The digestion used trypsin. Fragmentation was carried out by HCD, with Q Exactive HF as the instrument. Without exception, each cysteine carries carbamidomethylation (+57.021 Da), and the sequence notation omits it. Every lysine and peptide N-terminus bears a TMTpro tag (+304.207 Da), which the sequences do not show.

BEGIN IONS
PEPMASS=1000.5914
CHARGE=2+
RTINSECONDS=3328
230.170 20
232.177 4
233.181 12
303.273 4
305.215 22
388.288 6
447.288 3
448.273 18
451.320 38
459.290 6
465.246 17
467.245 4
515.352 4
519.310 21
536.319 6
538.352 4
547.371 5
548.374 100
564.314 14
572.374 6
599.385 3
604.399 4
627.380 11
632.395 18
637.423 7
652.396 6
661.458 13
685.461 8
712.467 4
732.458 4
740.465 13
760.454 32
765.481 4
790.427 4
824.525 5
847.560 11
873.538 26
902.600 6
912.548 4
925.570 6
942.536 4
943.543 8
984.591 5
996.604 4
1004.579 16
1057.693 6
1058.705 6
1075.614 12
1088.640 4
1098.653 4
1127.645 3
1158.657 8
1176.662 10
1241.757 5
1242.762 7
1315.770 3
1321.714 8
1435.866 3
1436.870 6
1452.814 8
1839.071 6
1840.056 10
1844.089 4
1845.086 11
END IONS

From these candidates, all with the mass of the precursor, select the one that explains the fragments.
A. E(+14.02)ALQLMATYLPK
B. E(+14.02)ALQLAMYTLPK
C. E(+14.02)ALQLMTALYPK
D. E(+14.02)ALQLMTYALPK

A. Matched fragment ions of the b and y series: 16 for A, 12 for B, 13 for C and 12 for D.

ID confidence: highly likely
Peaks accounted for:
y1 451.320
y2 548.374
y3 661.458
y4 824.525
y5 925.570
y6 996.604
y7 1127.645
b1 448.273
b2 519.310
b3 632.395
b4 760.454
b5 873.538
b6 1004.579
b7 1075.614
b8 1176.662
b10 1452.814
b8-H2O 1158.657
b9-H2O 1321.714
a3 604.399
a4 732.458
intact tag 305.215